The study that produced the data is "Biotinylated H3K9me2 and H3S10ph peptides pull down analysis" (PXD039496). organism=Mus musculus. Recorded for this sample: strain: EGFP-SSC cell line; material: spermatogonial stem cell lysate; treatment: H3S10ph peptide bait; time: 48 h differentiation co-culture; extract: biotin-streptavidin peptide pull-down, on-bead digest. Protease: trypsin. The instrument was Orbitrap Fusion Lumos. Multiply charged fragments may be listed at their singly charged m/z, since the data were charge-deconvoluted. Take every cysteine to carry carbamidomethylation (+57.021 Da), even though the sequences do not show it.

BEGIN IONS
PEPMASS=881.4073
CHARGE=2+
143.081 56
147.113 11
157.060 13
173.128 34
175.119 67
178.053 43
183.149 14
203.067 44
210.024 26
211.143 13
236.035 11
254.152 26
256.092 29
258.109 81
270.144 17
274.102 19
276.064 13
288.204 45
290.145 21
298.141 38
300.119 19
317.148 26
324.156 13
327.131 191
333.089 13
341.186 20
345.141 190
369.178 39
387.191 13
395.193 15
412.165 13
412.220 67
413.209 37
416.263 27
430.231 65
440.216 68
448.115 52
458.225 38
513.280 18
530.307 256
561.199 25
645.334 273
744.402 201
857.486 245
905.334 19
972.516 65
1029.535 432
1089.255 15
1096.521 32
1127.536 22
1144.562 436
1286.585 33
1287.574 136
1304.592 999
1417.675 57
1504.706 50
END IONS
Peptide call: AADSICDGDLVDNQIR
Confidence: high, 99%
Next best: none close
Modified residues: only the fixed ones | Elemental formula: C70H116N22O29S | Mass error: +0.1 ppm | Cleavages seen: 14 of 15 | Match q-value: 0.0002 | From protein: Replication factor C subunit 1 (Rfc1, P35601) | Organism: Mus musculus | Measured neutral mass: 1760.800 Da
Annotated peaks: 175.119 = y(1) | 288.204 = y(2) | 416.263 = y(3) | 530.307 = y(4) | 645.334 = y(5) | 744.402 = y(6) | 857.486 = y(7) | 972.516 = y(8) | 1029.535 = y(9) | 1144.562 = y(10) | 1304.592 = y(11) | 1417.675 = y(12) | 1504.706 = y(13) | 143.081 = b(2) | 258.109 = b(3) | 345.141 = b(4) | 458.225 = b(5) | 905.334 = b(9) | 513.280 = y(4)-NH3 | 1127.536 = y(10)-NH3 | 1286.585 = y(11)-H2O | 1287.574 = y(11)-NH3 | 327.131 = b(4)-H2O | 440.216 = b(5)-H2O | 317.148 = a(4) | 430.231 = a(5) | 203.067 = int(DS) | 256.092 = int(ADS-H2O) | 274.102 = int(ADS) | 276.064 = int(CD) | 333.089 = int(CDG) | 387.191 = int(ADSI) | 448.115 = int(CDGD)